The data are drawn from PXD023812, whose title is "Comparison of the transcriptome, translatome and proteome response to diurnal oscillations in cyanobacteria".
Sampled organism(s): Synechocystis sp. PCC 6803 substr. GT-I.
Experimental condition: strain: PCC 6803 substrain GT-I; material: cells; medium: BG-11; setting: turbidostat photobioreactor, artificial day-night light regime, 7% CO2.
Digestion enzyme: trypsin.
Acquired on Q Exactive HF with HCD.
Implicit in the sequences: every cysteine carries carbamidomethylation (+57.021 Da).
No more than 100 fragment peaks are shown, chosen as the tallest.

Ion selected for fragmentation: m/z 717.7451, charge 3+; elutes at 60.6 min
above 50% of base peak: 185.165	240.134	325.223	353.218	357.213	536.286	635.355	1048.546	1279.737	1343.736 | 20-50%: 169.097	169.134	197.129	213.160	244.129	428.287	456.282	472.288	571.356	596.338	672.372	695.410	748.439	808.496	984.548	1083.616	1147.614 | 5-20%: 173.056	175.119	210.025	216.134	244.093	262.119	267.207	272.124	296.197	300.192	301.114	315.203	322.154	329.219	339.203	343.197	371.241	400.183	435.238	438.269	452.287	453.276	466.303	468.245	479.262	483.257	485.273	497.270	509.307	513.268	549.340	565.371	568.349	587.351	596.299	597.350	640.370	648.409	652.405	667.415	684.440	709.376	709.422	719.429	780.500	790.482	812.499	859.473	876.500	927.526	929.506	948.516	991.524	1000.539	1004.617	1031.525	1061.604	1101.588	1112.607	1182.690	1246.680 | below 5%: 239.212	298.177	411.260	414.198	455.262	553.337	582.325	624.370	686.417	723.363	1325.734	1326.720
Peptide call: IVSGVPAAIPVVGDQLVTLM[Oxidation]R - secure, 99%
Modifications: oxidation on M20
Molecular formula: C96H167N25O28S
Bonds covered: 19 of 20
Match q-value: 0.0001
Residues whose order the peaks leave open: I1-V2
Ions assigned: [(169.097, "PA internal"), (169.134, "VP-28 internal"), (173.056, "GD internal"), (175.119, "y1"), (185.165, "a2"), (197.129, "VP internal"), (213.160, "b2"), (240.134, "PAA internal"), (244.093, "DQ internal"), (244.129, "VSG internal"), (272.124, "VGD internal"), (296.197, "PVV internal"), (300.192, "b3"), (301.114, "GDQ internal"), (322.154, "y2"), (329.219, "a4"), (339.203, "b4-18"), (343.197, "VSGV internal"), (353.218, "PAAI internal"), (357.213, "b4"), (371.241, "y3-64"), (400.183, "VGDQ internal"), (414.198, "GDQL internal"), (428.287, "a5"), (435.238, "y3"), (438.269, "b5-18"), (456.282, "b5"), (468.245, "PVVGD internal"), (472.288, "y4-64"), (536.286, "y4"), (549.340, "PAAIPV internal"), (553.337, "b6"), (571.356, "y5-64"), (624.370, "b7"), (635.355, "y5"), (640.370, "y12-64(2+)"), (667.415, "a8"), (672.372, "y12(2+)"), (684.440, "y6-64"), (695.410, "b8"), (748.439, "y6"), (780.500, "a9"), (790.482, "b9-18"), (808.496, "b9"), (812.499, "y7-64"), (859.473, "y7-17"), (876.500, "y7"), (927.526, "y8-64"), (984.548, "y9-64"), (991.524, "y8"), (1004.617, "b11"), (1031.525, "y9-17"), (1048.546, "y9"), (1083.616, "y10-64"), (1147.614, "y10"), (1182.690, "y11-64"), (1246.680, "y11"), (1279.737, "y12-64"), (1325.734, "y12-18"), (1326.720, "y12-17"), (1343.736, "y12")]